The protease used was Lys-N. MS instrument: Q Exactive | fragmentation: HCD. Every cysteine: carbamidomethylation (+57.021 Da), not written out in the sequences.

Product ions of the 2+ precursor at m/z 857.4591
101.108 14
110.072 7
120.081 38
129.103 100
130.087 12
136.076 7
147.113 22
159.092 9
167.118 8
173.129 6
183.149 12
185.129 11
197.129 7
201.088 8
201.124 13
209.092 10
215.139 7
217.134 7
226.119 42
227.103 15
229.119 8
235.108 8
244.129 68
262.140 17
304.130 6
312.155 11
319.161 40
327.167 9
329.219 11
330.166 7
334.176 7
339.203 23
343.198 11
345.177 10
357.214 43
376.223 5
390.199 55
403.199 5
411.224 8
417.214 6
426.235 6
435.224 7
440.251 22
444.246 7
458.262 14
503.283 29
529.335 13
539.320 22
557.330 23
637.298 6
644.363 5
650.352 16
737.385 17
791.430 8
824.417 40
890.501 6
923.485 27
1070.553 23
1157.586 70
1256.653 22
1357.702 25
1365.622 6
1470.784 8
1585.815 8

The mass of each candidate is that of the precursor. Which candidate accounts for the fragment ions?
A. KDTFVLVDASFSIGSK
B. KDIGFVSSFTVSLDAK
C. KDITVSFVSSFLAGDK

KDITVSFVSSFLAGDK, candidate C.

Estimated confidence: firm
Peaks accounted for: y1 +K 147.113; y2 +D 262.140; y3 +G 319.161; y4 +A 390.199; y5 +L 503.283; y6 +F 650.352; y7 +S 737.385; y8 +S 824.417; y9 +V 923.485; y10 +F 1070.553; y11 +S 1157.586; y12 +V 1256.653; y13 +T 1357.702; y14 +I 1470.784; y15 +D 1585.815; b2 +KD 244.129; b3 +I 357.214; b4 +T 458.262; b5 +V 557.330; b6 +S 644.363; b7 +F 791.430; b8 +V 890.501; y1-H2O 129.103; y1-NH3 130.087; b2-H2O 226.119; b2-NH3 227.103; b3-H2O 339.203; b4-H2O 440.251; b5-H2O 539.320; a1 101.108; a3 329.219; a5 529.335; int. TV-CO 173.129; int. LA 185.129; int. IT-H2O 197.129; int. TV 201.124; int. IT 215.139; int. DI 229.119; int. SF 235.108; int. DIT-H2O 312.155; int. DIT 330.166; int. VSF 334.176; int. TVSF 435.224; imm(F) 120.081